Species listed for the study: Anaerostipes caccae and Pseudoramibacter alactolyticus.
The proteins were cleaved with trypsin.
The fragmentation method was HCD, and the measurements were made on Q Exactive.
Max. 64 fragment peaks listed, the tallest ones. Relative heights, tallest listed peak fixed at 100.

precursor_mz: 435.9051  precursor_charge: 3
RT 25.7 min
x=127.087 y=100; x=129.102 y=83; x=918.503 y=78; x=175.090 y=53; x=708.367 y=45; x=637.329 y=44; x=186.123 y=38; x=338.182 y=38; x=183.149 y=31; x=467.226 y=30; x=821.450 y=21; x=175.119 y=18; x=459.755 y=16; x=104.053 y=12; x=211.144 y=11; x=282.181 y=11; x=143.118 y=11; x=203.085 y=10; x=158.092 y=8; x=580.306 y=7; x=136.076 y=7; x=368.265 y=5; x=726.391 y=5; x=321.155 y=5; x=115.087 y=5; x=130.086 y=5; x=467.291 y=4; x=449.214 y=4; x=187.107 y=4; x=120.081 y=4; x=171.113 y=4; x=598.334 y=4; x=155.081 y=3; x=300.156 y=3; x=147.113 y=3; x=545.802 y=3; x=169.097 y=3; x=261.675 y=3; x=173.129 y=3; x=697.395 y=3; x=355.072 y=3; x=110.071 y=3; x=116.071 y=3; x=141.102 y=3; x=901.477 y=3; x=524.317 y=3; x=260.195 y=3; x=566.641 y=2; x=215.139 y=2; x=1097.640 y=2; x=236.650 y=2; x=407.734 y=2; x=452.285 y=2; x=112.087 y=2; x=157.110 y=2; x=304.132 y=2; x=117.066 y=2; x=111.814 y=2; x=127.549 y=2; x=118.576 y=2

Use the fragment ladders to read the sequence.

Neutral precursor mass: 1304.693 Da, from m/z 435.9051 at charge 3+.

Here is the y series, read from the C-terminus and starting from water plus a proton (19.018):
y1 175.119: +156.101 = R
y2 338.182: +163.063 = Y
y3 467.226: +129.044 = E
y4 580.306: +113.080 = L/I
y5 637.329: +57.023 = G
y6 708.367: +71.038 = A
y7 821.450: +113.083 = L/I
y8 918.503: +97.053 = P
From: last y ion; to: whole peptide (MH+); difference: 387.20 = a stretch of undetermined residues

b ladder (N-terminus first), start = proton (1.007):
b2 203.085: +202.078 = a gap (could be A + M, or D + S, or T + T, in either order)
b 598.334: +395.249 = a stretch of undetermined residues
b 726.391: +128.057 = a gap (could be Q, or A + G, in either order)

From b 203.085, y 918.503 and the neutral mass: 185.12 = a gap (could be G + K, in either order)

What the steps support is [202.078 Da][185.12 Da]PLAGLEYR; they leave the rest open. Leu and Ile weigh the same, so both are written L.

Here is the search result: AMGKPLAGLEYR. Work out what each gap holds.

- AM: calculated 202.078, observed 202.078
- GK: calculated 185.116, observed 185.12
The peptide's calculated mass is 1304.691 Da.

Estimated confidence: secure, 99%
What each peak is: 918.50 is y8, 175.09 is a2, 708.37 is y6, 637.33 is y5, 186.12 is int GK, 338.18 is y2, 183.15 is int PL-CO, 467.23 is y3, 821.45 is y7, 175.12 is y1, 459.76 is y8^2, 104.05 is M immonium, 211.14 is int PL, 282.18 is int PLA, 143.12 is int GL-CO, 203.09 is b2, 158.09 is y1-NH3, 580.31 is y4, 136.08 is Y immonium, 726.39 is b8, 321.16 is y2-NH3, 449.21 is y3-H2O, 171.11 is int GL, 598.33 is b6, 300.16 is int GLE, 901.48 is y8-NH3, 452.29 is int PLAGL, 112.09 is R-NH3 immonium